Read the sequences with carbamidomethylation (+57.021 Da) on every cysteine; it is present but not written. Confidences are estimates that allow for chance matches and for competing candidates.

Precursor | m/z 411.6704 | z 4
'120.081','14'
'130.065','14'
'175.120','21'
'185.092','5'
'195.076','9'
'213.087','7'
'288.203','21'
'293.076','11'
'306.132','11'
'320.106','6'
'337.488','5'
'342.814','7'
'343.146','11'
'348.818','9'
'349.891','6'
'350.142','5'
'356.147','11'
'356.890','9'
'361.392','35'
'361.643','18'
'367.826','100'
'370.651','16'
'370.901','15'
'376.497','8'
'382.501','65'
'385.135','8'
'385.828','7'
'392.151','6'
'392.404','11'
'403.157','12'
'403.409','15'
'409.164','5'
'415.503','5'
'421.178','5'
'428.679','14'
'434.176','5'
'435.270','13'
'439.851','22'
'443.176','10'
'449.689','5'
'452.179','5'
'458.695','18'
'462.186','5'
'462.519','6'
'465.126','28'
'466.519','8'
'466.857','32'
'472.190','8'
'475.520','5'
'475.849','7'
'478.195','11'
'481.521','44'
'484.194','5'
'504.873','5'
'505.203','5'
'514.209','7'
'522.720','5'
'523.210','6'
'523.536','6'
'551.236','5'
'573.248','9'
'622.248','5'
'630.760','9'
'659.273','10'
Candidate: unknown
Observed mass: 1642.652 Da

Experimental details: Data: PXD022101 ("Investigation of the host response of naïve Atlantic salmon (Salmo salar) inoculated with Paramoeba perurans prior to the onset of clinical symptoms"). The sample is from Salmo salar. Serum diluted in Tris/SDS buffer, reduced with DTT, FASP clean-up, iodoacetamide alkylation, trypsin digestion, C18 StageTip desalting; 60 min C18 nanoLC gradient, Q Exactive data-dependent top-12 HCD, label-free. Sample details: material: blood serum. Cleaved with trypsin. The instrument in this experiment was Q Exactive; ions were fragmented by HCD.